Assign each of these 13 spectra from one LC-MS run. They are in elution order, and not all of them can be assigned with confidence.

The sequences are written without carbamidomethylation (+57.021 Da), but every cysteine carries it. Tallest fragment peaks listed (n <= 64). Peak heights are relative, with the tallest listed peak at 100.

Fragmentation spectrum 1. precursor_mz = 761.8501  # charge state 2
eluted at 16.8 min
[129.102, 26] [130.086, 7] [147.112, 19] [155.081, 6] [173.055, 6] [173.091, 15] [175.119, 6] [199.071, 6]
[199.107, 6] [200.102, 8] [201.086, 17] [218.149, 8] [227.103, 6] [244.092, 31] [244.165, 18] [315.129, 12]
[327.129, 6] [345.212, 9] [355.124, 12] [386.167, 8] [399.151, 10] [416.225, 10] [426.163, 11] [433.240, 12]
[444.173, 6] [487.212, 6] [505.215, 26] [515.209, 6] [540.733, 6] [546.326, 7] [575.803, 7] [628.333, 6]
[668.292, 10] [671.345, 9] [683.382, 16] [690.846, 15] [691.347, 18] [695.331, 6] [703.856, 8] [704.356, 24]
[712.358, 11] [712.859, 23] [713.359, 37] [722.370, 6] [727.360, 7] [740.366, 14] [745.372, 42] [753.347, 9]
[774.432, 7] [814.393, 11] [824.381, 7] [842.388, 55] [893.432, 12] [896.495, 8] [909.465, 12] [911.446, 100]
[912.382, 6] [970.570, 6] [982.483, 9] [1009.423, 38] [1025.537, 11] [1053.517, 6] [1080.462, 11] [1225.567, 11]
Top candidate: T(+79.97)STQENVHLSQAK
How sure: 80%
Other candidates: TS(+79.97)TQENVHLSQAK (prob. 10%)
The site of the modification is ambiguous.
What each peak is for the first candidate: y1-H2O at 129.102 | y1-NH3 at 130.086 | y1 at 147.112 | y2 at 218.149 | y4 at 433.240 | y5 at 546.326 | y12++ at 671.345 | y6 at 683.382 | p-H3PO4++ at 712.859 | p-H3PO4++ M+1 at 713.359 | y8 at 896.495 | y9 at 1025.537

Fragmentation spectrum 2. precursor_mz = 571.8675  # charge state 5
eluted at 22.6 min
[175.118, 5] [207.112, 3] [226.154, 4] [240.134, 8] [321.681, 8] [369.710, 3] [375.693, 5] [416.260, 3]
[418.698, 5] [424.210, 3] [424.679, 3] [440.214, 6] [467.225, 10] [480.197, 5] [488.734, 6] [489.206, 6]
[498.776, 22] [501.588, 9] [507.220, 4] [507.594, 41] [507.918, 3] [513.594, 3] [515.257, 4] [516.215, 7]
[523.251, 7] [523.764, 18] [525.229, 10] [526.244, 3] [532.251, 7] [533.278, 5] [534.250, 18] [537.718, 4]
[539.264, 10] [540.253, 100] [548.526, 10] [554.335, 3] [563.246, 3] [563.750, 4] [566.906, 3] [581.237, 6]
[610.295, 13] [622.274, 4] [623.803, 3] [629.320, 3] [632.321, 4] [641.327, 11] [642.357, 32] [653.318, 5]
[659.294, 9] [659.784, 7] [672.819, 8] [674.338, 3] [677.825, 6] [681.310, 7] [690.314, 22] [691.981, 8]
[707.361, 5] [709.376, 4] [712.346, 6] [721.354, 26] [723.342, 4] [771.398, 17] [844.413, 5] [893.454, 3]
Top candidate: RQLS(+79.97)HDQESVGPPSLDGQHSSKTER
How sure: 90%
What each peak is: y1 at 175.118 | b7-H3PO4++ at 424.210 | b8-H3PO4++ at 488.734 | y14+++ at 513.594 | y9++ at 515.257 | b9-H3PO4++ at 532.251 | b8++ at 537.718 | b9++ at 581.237 | b11-H3PO4++ at 610.295 | y11++ at 629.320 | b11++ at 659.294 | y12++ at 672.819 | y6 at 707.361 | y13-H2O++ at 712.346 | y13++ at 721.354 | y7 at 844.413

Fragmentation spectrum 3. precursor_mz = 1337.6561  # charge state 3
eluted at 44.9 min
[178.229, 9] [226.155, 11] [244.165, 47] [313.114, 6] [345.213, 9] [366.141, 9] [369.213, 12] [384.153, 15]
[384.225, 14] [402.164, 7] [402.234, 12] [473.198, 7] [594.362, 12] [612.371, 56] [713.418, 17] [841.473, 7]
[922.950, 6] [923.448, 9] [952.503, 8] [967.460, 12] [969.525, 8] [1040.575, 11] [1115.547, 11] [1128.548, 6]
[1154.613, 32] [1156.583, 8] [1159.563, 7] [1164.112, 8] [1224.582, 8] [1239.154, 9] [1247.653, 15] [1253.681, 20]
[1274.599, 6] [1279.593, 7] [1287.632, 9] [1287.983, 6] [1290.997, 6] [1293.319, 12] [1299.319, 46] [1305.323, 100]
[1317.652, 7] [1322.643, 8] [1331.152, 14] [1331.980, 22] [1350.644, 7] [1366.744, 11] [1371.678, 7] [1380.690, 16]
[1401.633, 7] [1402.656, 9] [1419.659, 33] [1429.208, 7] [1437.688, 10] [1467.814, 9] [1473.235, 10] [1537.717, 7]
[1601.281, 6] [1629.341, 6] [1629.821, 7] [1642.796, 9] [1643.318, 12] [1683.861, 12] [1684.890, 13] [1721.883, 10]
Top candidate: ENSAAPSPGRPQSAS(+79.97)PAKEEQKSETLVNAQQTPLGTPK
How sure: 98%
What each peak is: y2-H2O at 226.155 | y2 at 244.165 | b3-H2O at 313.114 | y3 at 345.213 | internal TPLG at 369.213 | b4-H2O at 384.153 | y4-H2O at 384.225 | b4 at 402.164 | y4 at 402.234 | b5 at 473.198 | y6-H2O at 594.362 | y6 at 612.371 | y7 at 713.418 | y8 at 841.473 | b19-H3PO4++ at 922.950 | b19-H3PO4++ M+1 at 923.448 | y9-NH3 at 952.503 | b10 at 967.460 | y9 at 969.525 | y10 at 1040.575 | b22-H3PO4++ at 1115.547 | y11 at 1154.613 | y23-NH3++ at 1239.154 | y23++ at 1247.653 | y12 at 1253.681 | b13 at 1279.593 | y24-NH3++ at 1322.643 | y24++ at 1331.152 | p-NH3+++ at 1331.980 | b14 at 1350.644 | y13 at 1366.744 | b15-H3PO4 at 1419.659 | y14 at 1467.814 | y30++ at 1629.341 | y16 at 1683.861

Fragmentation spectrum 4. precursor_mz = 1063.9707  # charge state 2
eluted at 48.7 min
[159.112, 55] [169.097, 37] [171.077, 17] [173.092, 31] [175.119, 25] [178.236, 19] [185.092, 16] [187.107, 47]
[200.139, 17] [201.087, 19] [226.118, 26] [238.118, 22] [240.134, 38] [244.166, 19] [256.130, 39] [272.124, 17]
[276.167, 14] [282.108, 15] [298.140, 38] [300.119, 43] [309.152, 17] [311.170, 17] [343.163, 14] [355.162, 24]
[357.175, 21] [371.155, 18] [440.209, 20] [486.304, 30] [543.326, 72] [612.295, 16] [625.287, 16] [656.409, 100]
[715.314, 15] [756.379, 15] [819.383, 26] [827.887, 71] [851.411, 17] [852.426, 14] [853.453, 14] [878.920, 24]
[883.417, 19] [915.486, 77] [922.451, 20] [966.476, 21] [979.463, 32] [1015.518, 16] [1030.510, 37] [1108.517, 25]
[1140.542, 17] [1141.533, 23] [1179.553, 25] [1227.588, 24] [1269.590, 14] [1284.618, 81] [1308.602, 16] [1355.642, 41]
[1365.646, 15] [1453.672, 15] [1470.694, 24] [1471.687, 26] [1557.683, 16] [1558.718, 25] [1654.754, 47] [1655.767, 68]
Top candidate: SVSTPSDAGS(+79.97)QDSGDLGPLTR
How sure: 99%
What each peak is: a2 at 159.112 | b2-H2O at 169.097 | y1 at 175.119 | internal PS at 185.092 | b2 at 187.107 | b3-H2O at 256.130 | y2 at 276.167 | internal PSD-H2O at 282.108 | internal PSD at 300.119 | internal GDLG at 343.163 | b4-H2O at 357.175 | internal PSDA at 371.155 | y4 at 486.304 | y5 at 543.326 | y6 at 656.409 | y17-H3PO4++ at 827.887 | y9 at 915.486 | y10 at 1030.510 | y12-H3PO4 at 1227.588 | y13-H3PO4 at 1284.618 | y15-H3PO4 at 1470.694 | y15-H3PO4 M+1 at 1471.687 | y17-H3PO4 at 1654.754 | y17-H3PO4 M+1 at 1655.767

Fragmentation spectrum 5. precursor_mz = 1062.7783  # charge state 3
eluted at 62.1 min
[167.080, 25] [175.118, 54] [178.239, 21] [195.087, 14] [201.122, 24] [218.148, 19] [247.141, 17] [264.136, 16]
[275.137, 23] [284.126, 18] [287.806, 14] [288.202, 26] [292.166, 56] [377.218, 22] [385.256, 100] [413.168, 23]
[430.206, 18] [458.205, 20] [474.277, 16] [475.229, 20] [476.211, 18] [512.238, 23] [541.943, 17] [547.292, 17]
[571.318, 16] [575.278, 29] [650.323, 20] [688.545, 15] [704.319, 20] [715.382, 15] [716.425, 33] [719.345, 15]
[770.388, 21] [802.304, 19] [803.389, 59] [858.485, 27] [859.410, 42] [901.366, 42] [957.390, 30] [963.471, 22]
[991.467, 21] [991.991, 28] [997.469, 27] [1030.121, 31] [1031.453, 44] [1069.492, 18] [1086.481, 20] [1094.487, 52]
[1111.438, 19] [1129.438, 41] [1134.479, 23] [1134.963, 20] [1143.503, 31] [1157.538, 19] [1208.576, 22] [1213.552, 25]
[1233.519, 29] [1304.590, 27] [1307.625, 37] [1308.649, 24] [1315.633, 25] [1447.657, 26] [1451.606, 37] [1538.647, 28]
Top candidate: KYS(+79.97)DVEVPASVTGHSFASDGDSGTCS(+79.97)PLR
How sure: 80%
Other candidates: KYS(+79.97)DVEVPASVTGHSFASDGDSGT(+79.97)CSPLR (prob. 10%); KYS(+79.97)DVEVPASVTGHSFASDGDS(+79.97)GTCSPLR (prob. 10%)
The site of the modification is ambiguous.
What each peak is for the first candidate: y1 at 175.118 | internal GH at 195.087 | internal VT at 201.122 | b2-NH3 at 275.137 | y2 at 288.202 | b2 at 292.166 | y3 at 385.256 | y8-H3PO4++ at 430.206 | b4-H3PO4 at 476.211 | b5-H3PO4 at 575.278 | b6-H3PO4 at 704.319 | b15-H3PO4++ at 770.388 | b6 at 802.304 | b7-H3PO4 at 803.389 | y8-H3PO4 at 859.410 | b7 at 901.366 | y8 at 957.390 | p-H3PO4+++ at 1030.121 | y10-H3PO4 at 1031.453 | y22-H3PO4++ at 1094.487 | y10-H2O at 1111.438 | y10 at 1129.438 | y22-H2O++ at 1134.479 | y22-NH3++ at 1134.963 | y12-H3PO4 at 1233.519 | b13-H3PO4 at 1315.633 | y14-H3PO4 at 1451.606 | y15-H3PO4 at 1538.647

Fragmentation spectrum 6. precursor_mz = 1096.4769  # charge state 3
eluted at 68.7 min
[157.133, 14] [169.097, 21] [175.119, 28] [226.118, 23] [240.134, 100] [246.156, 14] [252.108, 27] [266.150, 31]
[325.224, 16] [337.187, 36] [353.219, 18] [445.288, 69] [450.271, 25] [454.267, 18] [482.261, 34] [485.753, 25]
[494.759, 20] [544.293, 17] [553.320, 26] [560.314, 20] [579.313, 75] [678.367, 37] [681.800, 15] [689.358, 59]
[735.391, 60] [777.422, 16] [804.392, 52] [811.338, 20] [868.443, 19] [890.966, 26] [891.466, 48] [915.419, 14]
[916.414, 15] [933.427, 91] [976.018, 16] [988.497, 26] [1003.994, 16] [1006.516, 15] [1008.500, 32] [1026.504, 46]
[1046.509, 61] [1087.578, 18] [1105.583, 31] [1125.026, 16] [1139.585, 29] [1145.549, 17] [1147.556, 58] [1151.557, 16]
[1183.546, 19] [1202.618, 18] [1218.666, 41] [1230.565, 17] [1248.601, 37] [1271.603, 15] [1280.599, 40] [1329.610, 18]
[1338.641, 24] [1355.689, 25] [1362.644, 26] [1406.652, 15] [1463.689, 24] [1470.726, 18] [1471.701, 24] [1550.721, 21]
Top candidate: ALQQHQHGY(+79.97)DSDEEVDSELGTWEHQLR
How sure: 50%
Other candidates: ALQQHQHGYDS(+79.97)DEEVDSELGTWEHQLR (prob. 40%)
The site of the modification is ambiguous.
What each peak is for the first candidate: a2 at 157.133 | y1 at 175.119 | y4 at 553.320 | y6 at 868.443 | y8-H2O at 1008.500 | y8 at 1026.504 | y9 at 1139.585 | y11-NH3 at 1338.641 | y11 at 1355.689 | y12 at 1470.726

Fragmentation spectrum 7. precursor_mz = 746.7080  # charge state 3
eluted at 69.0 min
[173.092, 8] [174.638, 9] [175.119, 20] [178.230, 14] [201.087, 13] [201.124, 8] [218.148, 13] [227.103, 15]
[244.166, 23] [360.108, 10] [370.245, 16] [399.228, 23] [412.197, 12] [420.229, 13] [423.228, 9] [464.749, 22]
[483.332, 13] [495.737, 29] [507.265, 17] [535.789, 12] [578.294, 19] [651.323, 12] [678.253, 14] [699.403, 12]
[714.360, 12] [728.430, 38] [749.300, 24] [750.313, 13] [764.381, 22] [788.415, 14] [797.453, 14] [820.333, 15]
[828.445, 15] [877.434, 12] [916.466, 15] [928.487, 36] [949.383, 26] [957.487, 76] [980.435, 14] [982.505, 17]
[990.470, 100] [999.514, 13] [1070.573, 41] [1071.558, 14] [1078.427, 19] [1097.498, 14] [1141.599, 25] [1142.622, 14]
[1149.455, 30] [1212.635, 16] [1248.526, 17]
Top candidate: KGAILSEEELAAMS(+79.97)PTAAAVAK
How sure: 99%
What each peak is: internal TA at 173.092 | y2-NH3 at 201.124 | y2 at 218.148 | b4 at 370.245 | y9-H3PO4++ at 399.228 | y10-H3PO4++ at 464.749 | b5 at 483.332 | b10++ at 535.789 | b7 at 699.403 | y8 at 728.430 | y9-H3PO4 at 797.453 | b8 at 828.445 | y10-H3PO4 at 928.487 | b9 at 957.487 | b10 at 1070.573 | y11 at 1097.498 | b11 at 1141.599 | b12 at 1212.635

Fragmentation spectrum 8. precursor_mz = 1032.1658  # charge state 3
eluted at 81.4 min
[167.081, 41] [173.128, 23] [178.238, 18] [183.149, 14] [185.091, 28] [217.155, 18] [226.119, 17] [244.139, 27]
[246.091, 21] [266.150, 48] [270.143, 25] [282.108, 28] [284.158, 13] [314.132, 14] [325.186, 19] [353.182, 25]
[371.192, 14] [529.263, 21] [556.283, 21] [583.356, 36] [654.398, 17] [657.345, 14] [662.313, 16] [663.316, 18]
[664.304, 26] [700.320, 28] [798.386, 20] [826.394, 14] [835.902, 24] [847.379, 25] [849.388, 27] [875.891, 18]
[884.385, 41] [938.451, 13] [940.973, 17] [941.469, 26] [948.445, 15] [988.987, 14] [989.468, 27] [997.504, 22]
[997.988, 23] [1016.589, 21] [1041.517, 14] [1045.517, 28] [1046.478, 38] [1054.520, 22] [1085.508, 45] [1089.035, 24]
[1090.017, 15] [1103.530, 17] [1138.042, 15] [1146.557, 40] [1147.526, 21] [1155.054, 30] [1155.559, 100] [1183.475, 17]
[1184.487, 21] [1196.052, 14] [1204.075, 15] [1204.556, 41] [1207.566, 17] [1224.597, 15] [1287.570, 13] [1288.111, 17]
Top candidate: RSS(+79.97)KDTQYHPTDITGPLNLSDPSVSTVV
How sure: 50%
Other candidates: RS(+79.97)SKDTQYHPTDITGPLNLSDPSVSTVV (prob. 30%); RSSKDT(+79.97)QYHPTDITGPLNLSDPSVSTVV (prob. 10%)
The site of the modification is ambiguous.
What each peak is for the first candidate: y2 at 217.155 | b2 at 244.139 | internal PSV-H2O at 266.150 | internal PSV at 284.158 | internal PTD at 314.132 | internal PLN at 325.186 | internal PSVS at 371.192 | b5-H3PO4 at 556.283 | b6-H3PO4 at 657.345 | b14-NH3++ at 847.379 | b15-NH3++ at 875.891 | b15++ at 884.385 | b8-H3PO4 at 948.445 | b17++ at 989.468 | b18-H3PO4++ at 997.504 | b18++ at 1046.478 | b9-H3PO4 at 1085.508 | b20-NH3++ at 1138.042 | b20++ at 1146.557 | b21-H3PO4++ at 1155.054 | b9 at 1183.475 | b9 M+1 at 1184.487 | b23-NH3++ at 1287.570

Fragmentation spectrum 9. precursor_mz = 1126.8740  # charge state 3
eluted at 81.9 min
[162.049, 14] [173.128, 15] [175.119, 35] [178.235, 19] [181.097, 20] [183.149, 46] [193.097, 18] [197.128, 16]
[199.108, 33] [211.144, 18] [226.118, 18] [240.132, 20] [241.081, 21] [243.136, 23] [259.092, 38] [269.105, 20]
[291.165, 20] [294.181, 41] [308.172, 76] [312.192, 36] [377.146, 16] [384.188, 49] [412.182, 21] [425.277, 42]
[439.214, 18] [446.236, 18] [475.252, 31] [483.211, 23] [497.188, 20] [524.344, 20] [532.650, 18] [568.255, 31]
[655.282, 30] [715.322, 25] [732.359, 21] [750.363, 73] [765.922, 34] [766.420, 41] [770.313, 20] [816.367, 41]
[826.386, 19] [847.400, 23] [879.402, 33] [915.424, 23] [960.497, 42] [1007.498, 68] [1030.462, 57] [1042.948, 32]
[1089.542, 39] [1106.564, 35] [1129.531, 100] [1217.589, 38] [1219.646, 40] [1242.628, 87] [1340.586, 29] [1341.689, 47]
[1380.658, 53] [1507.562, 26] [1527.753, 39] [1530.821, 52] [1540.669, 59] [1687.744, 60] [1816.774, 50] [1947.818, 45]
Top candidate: (-17.03)-QSNVEDS(+79.97)PEKTCSIPIPTIIVKEPSTSSSGK
How sure: 60%
Other candidates: (-17.03)-QSNVEDSPEKTCS(+79.97)IPIPTIIVKEPSTSSSGK (prob. 20%); (-17.03)-QSNVEDSPEKT(+79.97)CSIPIPTIIVKEPSTSSSGK (prob. 5%)
The site of the modification is ambiguous.
What each peak is for the first candidate: y3 at 291.165 | internal IPT-H2O at 294.181 | internal IPT at 312.192 | a4 at 384.188 | b4 at 412.182 | internal IPTI at 425.277 | internal PTIIV at 524.344 | y8-H2O at 732.359 | y8 at 750.363 | y15++ at 765.922 | y15++ M+1 at 766.420 | y9 at 879.402 | y10 at 1007.498 | y11-NH3 at 1089.542 | y11 at 1106.564 | y12 at 1219.646 | y15 at 1530.821 | b14-H3PO4 at 1540.669

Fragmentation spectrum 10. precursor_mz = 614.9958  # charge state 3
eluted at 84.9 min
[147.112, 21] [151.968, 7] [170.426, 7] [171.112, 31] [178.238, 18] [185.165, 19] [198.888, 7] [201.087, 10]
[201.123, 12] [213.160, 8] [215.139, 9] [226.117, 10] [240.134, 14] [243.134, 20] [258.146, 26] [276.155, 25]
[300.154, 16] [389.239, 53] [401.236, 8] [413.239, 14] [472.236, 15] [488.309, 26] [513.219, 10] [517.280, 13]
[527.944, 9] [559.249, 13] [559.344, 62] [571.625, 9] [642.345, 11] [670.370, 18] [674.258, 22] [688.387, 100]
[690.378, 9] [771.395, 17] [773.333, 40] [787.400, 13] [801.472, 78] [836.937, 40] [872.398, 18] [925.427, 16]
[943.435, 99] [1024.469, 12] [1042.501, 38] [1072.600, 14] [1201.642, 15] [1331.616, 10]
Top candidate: GIVDKEEGDVLEAVLEK
How sure: 99%
What each peak is: y1 at 147.112 | b2 at 171.112 | internal IV-CO at 185.165 | internal EA at 201.087 | internal IV at 213.160 | internal LE-CO at 215.139 | internal LE at 243.134 | y2-H2O at 258.146 | y2 at 276.155 | internal EAV at 300.154 | y3 at 389.239 | y7++ at 401.236 | internal VLEA at 413.239 | internal VDKE at 472.236 | y4 at 488.309 | y5 at 559.344 | b6 at 642.345 | y6-H2O at 670.370 | y6 at 688.387 | b7 at 771.395 | y14++ at 787.400 | y7 at 801.472 | y15++ at 836.937 | b9-H2O at 925.427 | b9 at 943.435 | b10 at 1042.501 | y11 at 1201.642

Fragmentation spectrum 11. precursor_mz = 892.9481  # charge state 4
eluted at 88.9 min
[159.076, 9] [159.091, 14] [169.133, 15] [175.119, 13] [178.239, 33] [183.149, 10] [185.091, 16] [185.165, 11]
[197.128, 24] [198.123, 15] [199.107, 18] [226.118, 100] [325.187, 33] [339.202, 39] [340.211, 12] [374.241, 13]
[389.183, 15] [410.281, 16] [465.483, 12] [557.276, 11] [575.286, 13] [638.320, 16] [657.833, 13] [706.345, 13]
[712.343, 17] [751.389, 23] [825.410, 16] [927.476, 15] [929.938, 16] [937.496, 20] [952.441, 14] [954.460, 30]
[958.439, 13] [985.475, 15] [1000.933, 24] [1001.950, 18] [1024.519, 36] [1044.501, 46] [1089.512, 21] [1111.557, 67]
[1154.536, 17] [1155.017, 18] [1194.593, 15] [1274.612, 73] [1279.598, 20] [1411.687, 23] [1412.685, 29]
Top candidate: VPQIPYGASVHIEPYTELYHYSSSVITSSSTR
How sure: 90%
What each peak is: a2 at 169.133 | y1 at 175.119 | b2 at 197.128 | b3 at 325.187 | internal PQI at 339.202 | internal PYGA at 389.183 | y6 at 638.320 | y13++ at 706.345 | y7 at 751.389 | y9 at 937.496 | y10 at 1024.519 | y28+++ at 1044.501 | y19++ at 1089.512 | y11 at 1111.557 | y12 at 1274.612 | y13 at 1411.687 | y13 M+1 at 1412.685

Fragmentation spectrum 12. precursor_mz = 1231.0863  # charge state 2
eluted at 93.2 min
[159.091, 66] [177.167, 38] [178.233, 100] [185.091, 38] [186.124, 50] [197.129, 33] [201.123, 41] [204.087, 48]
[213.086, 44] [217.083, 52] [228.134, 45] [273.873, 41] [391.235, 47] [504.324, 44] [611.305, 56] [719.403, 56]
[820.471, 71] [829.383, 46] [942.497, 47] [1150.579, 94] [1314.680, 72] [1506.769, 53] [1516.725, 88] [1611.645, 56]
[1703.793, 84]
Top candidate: GKSEVEEWSDMYTVTSQLMLK
How sure: 90%
What each peak is: W immonium at 159.091 | b2 at 186.124 | y3 at 391.235 | y4 at 504.324 | y6 at 719.403 | y7 at 820.471 | y11 at 1314.680 | y13 at 1516.725

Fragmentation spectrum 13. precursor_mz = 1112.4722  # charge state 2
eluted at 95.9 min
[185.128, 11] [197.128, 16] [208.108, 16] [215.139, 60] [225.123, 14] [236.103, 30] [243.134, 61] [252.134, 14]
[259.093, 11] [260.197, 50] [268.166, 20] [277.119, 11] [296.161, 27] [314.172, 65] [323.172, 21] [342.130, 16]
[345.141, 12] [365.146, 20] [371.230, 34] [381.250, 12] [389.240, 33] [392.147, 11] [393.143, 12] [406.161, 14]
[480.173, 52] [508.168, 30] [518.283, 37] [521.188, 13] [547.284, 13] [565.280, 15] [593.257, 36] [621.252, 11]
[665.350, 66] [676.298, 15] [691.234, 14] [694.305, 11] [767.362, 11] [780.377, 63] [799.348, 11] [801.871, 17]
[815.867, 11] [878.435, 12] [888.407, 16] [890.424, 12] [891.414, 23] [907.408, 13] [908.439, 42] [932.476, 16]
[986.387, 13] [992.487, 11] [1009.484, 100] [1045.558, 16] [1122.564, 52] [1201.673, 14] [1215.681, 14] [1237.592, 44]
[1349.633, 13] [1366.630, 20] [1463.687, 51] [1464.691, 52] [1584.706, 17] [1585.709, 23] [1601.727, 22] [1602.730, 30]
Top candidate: ELALS(+79.97)S(+79.97)PEDLTQDFEELK
How sure: 99%
What each peak is: internal LA at 185.128 | a2 at 215.139 | b2-H2O at 225.123 | b2 at 243.134 | internal EE at 259.093 | y2 at 260.197 | internal FE at 277.119 | b3-H2O at 296.161 | b3 at 314.172 | internal PED at 342.130 | internal TQD at 345.141 | y3-H2O at 371.230 | y3 at 389.240 | internal DFE at 392.147 | internal FEE at 406.161 | y4 at 518.283 | internal DFEE at 521.188 | y5 at 665.350 | y6 at 780.377 | y7-H2O at 890.424 | y7-NH3 at 891.414 | y7 at 908.439 | y8 at 1009.484 | y9 at 1122.564 | y10 at 1237.592 | y11 at 1366.630 | y12 at 1463.687 | y12 M+1 at 1464.691

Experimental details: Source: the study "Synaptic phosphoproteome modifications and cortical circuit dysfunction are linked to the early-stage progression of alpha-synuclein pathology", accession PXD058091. Sample from Mus musculus. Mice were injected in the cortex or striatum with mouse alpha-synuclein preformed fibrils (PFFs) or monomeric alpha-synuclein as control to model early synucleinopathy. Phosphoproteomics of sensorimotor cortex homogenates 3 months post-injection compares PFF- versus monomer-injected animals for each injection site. Proteins were subjected to digestion with trypsin. Fragmentation by HCD; spectra measured on Orbitrap Fusion Lumos.